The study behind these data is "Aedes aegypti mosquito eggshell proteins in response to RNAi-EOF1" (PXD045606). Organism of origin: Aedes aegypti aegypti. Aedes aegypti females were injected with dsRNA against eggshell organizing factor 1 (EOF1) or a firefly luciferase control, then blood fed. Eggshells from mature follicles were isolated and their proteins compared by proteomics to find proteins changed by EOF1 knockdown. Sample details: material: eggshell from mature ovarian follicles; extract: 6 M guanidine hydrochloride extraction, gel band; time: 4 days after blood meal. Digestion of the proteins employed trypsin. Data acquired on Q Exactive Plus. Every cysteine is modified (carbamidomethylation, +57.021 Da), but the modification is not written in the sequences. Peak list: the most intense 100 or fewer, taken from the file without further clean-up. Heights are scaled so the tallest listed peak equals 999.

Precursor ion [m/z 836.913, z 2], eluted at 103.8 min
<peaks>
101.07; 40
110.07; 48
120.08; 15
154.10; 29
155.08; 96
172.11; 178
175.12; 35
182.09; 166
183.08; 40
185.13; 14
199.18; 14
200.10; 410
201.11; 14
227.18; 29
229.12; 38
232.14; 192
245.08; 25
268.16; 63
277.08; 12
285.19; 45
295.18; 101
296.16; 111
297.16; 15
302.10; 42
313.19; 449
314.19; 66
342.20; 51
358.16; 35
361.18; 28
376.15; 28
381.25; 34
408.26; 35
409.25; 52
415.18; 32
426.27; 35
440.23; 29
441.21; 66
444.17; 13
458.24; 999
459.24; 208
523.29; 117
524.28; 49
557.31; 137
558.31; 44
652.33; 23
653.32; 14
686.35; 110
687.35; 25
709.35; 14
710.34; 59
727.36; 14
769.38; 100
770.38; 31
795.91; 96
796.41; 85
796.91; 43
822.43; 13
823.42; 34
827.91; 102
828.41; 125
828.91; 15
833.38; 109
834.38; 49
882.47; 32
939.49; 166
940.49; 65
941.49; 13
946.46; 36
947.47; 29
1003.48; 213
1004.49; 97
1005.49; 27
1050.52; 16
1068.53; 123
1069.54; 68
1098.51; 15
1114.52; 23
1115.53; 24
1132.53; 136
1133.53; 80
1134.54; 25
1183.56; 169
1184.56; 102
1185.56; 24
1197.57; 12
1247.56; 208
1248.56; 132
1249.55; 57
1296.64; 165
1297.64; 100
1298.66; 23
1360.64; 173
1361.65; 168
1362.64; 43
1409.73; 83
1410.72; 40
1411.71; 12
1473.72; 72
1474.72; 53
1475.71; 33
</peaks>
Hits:
1. QAILDEGLM[Oxidation]EVPEGR | 99%
Molecular formula: C70H117N19O26S; Intensity explained: 92%; Bonds covered: 13 of 14; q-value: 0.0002; Neutral mass: 1671.811 Da; Order not fixed by the main ion series: Q1-A2
Assignments:
458.24 → y4
313.19 → b3
200.10 → b2
1003.48 → y9
1247.56 → y11
459.24 → y4 13C
232.14 → y2
172.11 → a2
1360.64 → y12
1183.56 → y11-CH4SO
1361.65 → y12 13C
182.09 → b2-H2O
939.49 → y9-CH4SO
1296.64 → y12-CH4SO
557.31 → y5
1132.53 → y10
1248.56 → y11 13C
828.41 → parent-NH3 2+
1068.53 → y10-CH4SO
523.29 → b5-H2O
296.16 → b3-NH3
686.35 → y6
833.38 → y7
1184.56 → y11-CH4SO 13C
827.91 → parent-H2O 2+
295.18 → b3-H2O
1297.64 → y12-CH4SO 13C
769.38 → y7-CH4SO
1004.49 → y9 13C
1409.73 → y13-CH4SO
1133.53 → y10 13C
1473.72 → y13
1069.54 → y10-CH4SO 13C
314.19 → b3 13C
441.21 → y4-NH3
940.49 → y9-CH4SO 13C
710.34 → b7-NH3
1474.72 → y13 13C
409.25 → b4-NH3
342.20 → int ILD
834.38 → y7 13C
524.28 → b5-NH3
285.19 → a3
558.31 → y5 13C
1362.64 → y12 13C2
302.10 → int DEG
183.08 → b2-NH3
101.07 → a1
229.12 → int LD
946.46 → y8
408.26 → b4-H2O
426.27 → b4
175.12 → y1
358.16 → int LDE
823.42 → b8-NH3
1475.71 → y13 13C2
415.18 → int LDEG
882.47 → y8-CH4SO
770.38 → y7-CH4SO 13C
227.18 → int IL
440.23 → y4-H2O
947.47 → y8 13C
361.18 → y3
376.15 → int M[Oxidation]EV
1005.49 → y9 13C2
245.08 → int DE
687.35 → y6 13C
1134.54 → y10 13C2
1115.53 → y10-H2O 13C
1185.56 → y11-CH4SO 13C2
652.33 → b6-H2O
1298.66 → y12-CH4SO 13C2
1114.52 → y10-H2O
828.91 → parent-NH3 2+ 13C
297.16 → b3-NH3 13C
1098.51 → b10-H2O
199.18 → int IL-CO
709.35 → b7-H2O
185.13 → int AI
727.36 → b7
201.11 → b2 13C
822.43 → b8-H2O
941.49 → y9-CH4SO 13C2
277.08 → int M[Oxidation]E
1197.57 → b11-H2O